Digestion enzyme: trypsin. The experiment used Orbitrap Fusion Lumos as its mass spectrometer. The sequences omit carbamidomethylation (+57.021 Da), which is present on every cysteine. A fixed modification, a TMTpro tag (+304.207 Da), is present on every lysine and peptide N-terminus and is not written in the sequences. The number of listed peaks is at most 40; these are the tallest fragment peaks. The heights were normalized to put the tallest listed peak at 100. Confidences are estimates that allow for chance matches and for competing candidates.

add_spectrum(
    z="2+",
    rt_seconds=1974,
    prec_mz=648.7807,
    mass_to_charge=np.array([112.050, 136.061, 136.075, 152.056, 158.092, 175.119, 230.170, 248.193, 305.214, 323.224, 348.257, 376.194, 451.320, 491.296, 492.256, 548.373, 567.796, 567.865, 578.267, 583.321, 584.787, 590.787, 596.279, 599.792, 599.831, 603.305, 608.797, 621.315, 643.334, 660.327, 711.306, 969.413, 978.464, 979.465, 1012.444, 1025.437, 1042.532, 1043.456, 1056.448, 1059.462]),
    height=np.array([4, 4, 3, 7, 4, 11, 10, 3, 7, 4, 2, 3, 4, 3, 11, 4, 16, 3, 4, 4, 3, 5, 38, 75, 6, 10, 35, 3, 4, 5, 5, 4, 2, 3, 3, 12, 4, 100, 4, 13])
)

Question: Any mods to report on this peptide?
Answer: Yes, specifically phosphorylation on S3.

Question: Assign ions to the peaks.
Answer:
175.12	y_1 +R
376.19	y_4 +GSG
596.28	y_6 +GY
711.31	y_7 +D
158.09	y_1-NH3
578.27	y_6-H2O
603.31	b_4-H3PO4
660.33	b_5-H3PO4
599.79	p-H3PO4^2
136.08	immonium Y
305.21	cleaved tag

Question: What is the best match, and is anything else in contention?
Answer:
1. GGS[+79.9663]DGYGSGR: near certain

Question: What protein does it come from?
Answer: Heterogeneous nuclear ribonucleoproteins A2/B1 (Hnrnpa2b1, O88569), residues 229 to 238.

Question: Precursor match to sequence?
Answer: Error 0.0 ppm vs. calculated m/z 648.7807.

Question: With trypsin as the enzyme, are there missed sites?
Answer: None present.

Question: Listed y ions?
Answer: y1, y4, y6 and y7.